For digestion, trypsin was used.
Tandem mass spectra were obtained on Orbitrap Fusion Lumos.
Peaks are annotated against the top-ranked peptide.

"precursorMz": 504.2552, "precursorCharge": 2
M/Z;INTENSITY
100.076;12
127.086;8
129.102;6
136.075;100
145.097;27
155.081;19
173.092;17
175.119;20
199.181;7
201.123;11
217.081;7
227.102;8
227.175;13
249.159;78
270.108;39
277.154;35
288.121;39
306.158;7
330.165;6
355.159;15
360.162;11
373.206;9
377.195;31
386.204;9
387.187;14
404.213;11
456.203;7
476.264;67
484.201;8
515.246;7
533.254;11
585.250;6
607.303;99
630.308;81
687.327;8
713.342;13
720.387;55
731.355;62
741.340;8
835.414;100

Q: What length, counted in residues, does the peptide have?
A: Residue count: 9.

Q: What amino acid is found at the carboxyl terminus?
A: The residue is arginine (R).

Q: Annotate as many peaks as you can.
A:
835.414  y7
607.303  y5
476.264  y4
720.387  y6
270.108  b3-H2O
288.121  b3
377.195  y3
145.097  a2
175.119  y1
155.081  b2-H2O
173.092  b2
217.081  int. TD
306.158  y2
330.165  int. TDL

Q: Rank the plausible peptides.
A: ATDLMVAMR, 0.99

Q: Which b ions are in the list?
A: b2 and b3.